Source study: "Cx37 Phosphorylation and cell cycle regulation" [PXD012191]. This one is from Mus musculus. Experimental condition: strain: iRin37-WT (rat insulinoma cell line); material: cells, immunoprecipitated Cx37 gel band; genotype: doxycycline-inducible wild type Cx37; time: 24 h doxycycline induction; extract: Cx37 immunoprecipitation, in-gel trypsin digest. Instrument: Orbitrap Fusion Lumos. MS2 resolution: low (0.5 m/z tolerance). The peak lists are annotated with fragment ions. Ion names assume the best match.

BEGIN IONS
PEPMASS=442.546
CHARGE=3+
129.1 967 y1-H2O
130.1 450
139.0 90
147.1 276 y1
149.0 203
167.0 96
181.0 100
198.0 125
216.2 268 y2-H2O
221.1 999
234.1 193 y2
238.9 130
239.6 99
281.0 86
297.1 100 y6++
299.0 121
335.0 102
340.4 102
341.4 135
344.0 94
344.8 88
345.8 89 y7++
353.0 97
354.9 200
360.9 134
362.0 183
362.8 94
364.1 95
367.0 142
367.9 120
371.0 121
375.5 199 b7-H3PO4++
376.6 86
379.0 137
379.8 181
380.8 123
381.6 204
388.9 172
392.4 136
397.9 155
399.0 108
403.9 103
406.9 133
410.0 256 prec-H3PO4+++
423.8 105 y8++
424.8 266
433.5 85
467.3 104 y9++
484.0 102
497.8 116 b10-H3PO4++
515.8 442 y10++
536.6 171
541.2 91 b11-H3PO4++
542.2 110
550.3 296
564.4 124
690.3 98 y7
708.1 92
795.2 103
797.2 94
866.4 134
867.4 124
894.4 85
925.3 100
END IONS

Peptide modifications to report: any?
Yes. The peptide carries the following: phosphorylation on S2.

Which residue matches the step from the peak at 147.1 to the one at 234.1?
The distance between the peaks is 87.0, which fits the residue mass of serine (S), 87.0.

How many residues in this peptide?
Number of residues: 12.

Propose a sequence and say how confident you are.
KS(+79.97)PSRPNSSASK 99%

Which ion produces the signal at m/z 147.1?
Ion y1 is the peak at m/z 147.1: the last residue (K), charge 1+.

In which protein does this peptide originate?
Gap junction alpha-4 protein (Gja4, P28235), residues 318 to 329.

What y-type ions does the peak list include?
y1, y2, y6, y7, y8, y9 and y10.